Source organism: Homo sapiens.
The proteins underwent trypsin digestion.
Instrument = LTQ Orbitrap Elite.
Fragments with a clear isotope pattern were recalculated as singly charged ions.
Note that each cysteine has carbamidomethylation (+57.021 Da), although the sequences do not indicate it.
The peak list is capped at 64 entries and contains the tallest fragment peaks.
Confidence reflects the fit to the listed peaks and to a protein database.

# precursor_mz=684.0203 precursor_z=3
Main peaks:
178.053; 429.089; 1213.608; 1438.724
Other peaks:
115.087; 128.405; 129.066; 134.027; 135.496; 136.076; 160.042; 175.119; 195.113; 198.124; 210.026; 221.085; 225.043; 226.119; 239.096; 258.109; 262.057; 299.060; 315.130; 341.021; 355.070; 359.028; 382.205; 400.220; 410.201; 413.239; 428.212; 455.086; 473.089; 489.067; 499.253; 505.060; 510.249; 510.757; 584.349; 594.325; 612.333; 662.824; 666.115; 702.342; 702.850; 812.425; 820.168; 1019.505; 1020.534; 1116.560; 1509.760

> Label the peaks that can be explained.
129.066 (b2), 175.119 (y1), 195.113 (int(PP)), 198.124 (int(PQ-CO)), 226.119 (int(PQ)), 258.109 (b3), 315.130 (b4), 400.220 (a5), 410.201 (b5-H2O), 413.239 (int(EGIL)), 428.212 (b5), 510.249 (y8^2), 594.325 (b7-H2O), 612.333 (b7), 662.824 (y11-NH3^2), 1019.505 (y8), 1116.560 (y9), 1213.608 (y10), 1438.724 (y12), 1509.760 (y13)

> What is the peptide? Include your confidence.
1. GAEGILAPQPPPPQQHQER: 99%

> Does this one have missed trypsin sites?
Zero.

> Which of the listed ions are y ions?
y1, y8, y9, y10, y12 and y13.